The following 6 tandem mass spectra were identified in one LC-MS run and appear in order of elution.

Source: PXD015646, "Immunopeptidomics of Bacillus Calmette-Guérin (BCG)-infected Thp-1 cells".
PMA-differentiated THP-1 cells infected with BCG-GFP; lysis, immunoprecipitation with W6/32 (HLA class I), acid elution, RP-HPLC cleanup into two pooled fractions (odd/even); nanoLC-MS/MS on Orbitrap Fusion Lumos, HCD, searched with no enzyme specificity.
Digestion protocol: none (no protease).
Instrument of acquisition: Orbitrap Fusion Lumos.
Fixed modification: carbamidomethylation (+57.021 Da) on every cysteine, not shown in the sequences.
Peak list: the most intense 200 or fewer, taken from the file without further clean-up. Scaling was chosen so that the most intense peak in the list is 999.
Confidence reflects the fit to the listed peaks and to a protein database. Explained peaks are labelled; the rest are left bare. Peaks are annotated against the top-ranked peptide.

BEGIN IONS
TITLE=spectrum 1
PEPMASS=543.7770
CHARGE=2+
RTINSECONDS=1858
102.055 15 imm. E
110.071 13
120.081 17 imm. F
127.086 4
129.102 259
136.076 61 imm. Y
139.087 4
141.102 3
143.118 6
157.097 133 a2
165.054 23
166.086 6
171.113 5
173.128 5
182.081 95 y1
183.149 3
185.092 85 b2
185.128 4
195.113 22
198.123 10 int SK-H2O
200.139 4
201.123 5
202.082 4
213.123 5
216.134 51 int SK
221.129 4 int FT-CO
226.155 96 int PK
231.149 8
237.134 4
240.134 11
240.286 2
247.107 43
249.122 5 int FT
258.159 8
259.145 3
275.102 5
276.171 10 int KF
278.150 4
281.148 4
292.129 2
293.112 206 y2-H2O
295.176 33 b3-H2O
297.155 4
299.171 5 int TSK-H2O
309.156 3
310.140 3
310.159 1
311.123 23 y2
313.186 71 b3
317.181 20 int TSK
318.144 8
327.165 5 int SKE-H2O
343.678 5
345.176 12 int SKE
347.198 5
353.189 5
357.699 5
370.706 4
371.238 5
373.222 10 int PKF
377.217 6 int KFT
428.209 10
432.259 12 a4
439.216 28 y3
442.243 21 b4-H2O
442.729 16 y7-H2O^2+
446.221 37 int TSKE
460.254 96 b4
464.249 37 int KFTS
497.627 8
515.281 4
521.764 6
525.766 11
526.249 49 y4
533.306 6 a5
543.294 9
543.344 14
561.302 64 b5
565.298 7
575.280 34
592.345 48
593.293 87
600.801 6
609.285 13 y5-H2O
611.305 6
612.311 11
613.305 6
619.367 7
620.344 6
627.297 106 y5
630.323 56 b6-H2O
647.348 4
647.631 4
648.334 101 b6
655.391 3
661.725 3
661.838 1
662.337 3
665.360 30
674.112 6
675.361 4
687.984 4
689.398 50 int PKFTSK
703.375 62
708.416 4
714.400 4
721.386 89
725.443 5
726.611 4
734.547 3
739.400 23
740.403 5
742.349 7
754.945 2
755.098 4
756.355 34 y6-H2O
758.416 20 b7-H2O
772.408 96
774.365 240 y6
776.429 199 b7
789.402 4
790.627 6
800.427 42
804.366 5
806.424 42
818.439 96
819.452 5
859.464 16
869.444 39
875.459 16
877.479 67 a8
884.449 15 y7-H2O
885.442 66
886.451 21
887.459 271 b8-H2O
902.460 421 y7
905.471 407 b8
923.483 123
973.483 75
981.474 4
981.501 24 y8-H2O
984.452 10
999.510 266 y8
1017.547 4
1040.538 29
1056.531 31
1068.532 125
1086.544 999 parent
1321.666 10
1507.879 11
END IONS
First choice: SPKFTSKEY (secure)
Mods: none; Precursor mass error: +0.1 ppm; Matched intensity: 70%; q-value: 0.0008; Precursor neutral mass: 1085.539 Da

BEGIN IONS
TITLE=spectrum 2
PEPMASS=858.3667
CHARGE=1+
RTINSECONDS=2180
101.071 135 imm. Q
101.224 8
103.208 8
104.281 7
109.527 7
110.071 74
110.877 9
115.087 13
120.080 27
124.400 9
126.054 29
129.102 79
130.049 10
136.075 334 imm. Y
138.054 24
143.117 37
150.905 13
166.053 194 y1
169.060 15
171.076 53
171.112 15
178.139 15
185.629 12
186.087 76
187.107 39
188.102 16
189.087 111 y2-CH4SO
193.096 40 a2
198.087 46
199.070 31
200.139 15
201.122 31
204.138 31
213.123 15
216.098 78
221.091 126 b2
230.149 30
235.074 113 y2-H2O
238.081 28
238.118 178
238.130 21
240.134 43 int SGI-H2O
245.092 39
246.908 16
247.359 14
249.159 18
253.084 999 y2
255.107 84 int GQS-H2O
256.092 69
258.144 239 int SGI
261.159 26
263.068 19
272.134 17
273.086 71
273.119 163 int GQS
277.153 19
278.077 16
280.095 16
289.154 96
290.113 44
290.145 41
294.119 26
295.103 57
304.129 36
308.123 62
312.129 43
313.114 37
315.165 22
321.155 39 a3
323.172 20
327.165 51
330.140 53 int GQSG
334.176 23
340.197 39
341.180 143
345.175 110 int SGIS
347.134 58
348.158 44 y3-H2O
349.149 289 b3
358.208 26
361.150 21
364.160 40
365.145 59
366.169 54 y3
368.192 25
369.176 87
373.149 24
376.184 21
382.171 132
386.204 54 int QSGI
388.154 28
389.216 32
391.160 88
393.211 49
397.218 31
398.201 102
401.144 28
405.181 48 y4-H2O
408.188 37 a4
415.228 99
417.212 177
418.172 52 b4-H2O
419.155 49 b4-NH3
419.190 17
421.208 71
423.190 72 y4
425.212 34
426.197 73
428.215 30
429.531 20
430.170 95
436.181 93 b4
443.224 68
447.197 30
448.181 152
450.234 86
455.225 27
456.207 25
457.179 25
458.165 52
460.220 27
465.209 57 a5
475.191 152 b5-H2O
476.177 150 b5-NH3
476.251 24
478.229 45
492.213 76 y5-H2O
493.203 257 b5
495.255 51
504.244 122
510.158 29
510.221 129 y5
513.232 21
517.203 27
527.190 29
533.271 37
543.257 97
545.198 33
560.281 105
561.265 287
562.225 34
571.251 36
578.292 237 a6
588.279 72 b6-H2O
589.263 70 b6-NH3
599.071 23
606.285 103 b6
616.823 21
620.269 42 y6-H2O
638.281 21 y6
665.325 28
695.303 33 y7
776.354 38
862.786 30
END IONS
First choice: YGQSGISM(ox) (secure)
Mods: oxidation on M8; Precursor mass error: +0.6 ppm; Matched intensity: 49%; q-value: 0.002; Precursor neutral mass: 857.359 Da

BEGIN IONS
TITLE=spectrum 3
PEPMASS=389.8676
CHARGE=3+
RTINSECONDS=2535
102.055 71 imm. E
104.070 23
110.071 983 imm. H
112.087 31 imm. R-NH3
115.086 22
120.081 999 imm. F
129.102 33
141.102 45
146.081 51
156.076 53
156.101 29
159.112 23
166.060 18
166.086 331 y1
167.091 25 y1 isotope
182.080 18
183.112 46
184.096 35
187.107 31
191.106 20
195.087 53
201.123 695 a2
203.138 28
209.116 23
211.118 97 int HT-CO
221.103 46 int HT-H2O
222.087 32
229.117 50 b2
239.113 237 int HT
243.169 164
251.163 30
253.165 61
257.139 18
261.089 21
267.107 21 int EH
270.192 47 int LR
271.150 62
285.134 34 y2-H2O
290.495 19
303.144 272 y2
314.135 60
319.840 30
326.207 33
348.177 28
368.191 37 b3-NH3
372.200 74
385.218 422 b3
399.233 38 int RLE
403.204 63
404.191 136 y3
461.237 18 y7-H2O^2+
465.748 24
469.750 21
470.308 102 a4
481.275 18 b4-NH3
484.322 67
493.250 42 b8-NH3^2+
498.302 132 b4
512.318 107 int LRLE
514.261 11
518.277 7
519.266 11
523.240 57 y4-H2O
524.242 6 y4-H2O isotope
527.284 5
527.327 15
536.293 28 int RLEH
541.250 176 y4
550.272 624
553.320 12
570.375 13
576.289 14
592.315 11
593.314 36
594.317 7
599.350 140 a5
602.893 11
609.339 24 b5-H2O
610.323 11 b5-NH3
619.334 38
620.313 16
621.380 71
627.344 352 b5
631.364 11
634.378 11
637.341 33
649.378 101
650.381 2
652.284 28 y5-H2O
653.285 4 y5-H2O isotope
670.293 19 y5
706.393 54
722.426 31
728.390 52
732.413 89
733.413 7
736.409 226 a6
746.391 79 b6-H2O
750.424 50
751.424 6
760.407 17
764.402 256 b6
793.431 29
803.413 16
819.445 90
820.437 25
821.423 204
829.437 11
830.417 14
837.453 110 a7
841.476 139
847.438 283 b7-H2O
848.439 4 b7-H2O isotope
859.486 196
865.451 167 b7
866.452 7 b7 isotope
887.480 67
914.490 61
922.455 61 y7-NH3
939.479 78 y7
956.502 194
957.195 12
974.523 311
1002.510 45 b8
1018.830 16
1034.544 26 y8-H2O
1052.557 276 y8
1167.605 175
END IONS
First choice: DLRLEHTHF (secure)
Mods: none; Precursor mass error: -2.0 ppm; Matched intensity: 63%; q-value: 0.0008; Precursor neutral mass: 1166.581 Da

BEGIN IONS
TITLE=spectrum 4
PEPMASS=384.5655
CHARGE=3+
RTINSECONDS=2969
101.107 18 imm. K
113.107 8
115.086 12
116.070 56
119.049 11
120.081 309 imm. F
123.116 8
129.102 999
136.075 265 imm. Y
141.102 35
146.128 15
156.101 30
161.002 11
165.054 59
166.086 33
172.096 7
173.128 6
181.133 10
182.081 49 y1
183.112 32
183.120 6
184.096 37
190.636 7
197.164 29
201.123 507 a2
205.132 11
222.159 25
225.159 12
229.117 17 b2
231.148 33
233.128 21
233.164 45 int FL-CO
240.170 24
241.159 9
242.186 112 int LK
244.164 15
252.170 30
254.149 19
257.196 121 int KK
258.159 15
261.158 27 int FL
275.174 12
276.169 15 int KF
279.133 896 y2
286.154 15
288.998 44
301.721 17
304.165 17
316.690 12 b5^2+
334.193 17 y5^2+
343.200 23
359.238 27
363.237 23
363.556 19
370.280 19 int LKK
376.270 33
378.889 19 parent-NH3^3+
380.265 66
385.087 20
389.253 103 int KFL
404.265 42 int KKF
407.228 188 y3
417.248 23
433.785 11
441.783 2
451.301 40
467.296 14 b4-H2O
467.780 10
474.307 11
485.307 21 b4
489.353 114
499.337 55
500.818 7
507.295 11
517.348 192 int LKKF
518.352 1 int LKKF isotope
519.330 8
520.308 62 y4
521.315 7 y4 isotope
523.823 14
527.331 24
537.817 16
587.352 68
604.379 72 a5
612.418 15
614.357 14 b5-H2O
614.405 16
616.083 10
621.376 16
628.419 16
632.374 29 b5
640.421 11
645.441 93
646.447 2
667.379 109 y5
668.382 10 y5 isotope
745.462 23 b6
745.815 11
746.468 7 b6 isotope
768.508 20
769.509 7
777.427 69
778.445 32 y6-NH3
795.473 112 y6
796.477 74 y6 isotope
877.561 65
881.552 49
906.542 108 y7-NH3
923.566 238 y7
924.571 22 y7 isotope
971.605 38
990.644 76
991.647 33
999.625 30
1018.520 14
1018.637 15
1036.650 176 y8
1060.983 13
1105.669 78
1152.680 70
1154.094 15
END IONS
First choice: DLKKFLKPY (secure)
Mods: none; Precursor mass error: -0.3 ppm; Matched intensity: 57%; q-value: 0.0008; Precursor neutral mass: 1150.675 Da

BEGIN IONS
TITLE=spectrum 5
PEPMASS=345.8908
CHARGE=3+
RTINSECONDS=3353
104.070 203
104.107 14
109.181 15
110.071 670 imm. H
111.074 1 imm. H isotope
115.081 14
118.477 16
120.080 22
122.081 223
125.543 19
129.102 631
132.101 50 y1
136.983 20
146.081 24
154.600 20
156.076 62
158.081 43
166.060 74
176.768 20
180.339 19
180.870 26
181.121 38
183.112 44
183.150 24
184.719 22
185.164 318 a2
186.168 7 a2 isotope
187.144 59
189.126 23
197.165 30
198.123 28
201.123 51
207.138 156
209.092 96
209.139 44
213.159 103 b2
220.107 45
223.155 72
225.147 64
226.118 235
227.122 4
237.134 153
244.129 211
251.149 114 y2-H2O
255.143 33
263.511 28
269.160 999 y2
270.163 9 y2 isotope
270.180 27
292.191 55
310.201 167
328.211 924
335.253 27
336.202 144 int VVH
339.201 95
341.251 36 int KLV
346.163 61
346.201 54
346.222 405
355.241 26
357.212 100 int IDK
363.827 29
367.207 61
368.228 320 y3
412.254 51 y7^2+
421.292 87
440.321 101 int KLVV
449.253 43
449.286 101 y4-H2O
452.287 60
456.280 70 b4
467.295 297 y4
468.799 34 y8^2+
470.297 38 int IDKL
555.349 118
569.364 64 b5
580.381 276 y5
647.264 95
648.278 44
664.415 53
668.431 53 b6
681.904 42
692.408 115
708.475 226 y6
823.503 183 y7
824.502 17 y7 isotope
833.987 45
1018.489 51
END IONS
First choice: VIDKLVVHL (secure)
Mods: none; Precursor mass error: +1.7 ppm; Matched intensity: 44%; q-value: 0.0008; Precursor neutral mass: 1034.651 Da

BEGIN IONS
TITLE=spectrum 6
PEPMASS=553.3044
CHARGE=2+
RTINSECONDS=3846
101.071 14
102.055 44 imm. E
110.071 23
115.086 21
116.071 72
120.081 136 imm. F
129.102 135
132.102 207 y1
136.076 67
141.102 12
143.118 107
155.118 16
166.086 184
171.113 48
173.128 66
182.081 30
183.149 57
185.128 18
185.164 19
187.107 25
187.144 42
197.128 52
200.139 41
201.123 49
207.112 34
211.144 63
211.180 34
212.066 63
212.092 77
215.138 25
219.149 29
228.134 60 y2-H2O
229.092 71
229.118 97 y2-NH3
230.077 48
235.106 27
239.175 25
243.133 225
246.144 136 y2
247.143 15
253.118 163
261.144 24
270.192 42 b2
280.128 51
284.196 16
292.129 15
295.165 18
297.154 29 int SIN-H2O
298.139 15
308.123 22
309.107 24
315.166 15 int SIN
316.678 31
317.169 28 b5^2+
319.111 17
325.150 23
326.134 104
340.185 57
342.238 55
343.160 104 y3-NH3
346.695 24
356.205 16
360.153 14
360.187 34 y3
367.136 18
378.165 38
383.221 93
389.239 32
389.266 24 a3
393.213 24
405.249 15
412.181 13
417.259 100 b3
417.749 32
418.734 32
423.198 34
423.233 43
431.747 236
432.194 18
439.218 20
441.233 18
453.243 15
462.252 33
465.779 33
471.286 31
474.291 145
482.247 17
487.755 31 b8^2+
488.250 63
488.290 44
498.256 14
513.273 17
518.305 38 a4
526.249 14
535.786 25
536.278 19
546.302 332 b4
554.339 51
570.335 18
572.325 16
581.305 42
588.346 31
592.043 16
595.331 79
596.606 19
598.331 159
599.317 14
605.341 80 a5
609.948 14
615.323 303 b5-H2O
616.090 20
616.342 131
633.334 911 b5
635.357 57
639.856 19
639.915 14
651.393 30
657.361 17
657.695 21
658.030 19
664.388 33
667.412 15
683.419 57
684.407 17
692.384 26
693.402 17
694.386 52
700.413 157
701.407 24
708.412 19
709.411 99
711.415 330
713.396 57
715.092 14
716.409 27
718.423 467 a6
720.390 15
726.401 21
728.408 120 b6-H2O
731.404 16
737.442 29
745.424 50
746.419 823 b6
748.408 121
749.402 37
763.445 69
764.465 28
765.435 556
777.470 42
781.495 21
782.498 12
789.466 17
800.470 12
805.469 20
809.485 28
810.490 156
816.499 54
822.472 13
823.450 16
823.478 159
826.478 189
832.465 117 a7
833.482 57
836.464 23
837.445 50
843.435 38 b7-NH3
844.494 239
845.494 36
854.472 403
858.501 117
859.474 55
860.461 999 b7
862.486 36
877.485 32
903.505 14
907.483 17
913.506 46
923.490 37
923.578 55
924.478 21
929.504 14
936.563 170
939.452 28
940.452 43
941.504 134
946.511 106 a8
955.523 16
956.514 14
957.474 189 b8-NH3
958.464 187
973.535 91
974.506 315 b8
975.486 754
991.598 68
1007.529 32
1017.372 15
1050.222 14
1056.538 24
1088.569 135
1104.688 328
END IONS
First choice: RLFESINNL (secure)
Mods: none; Precursor mass error: +1.3 ppm; Matched intensity: 36%; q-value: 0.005; Precursor neutral mass: 1104.594 Da
Apparently also in the isolation window: KLYQTPLEL (2+), giving y2 261.14, b3 405.25, y5 572.33, b6 731.40, b7 844.49, b8 973.54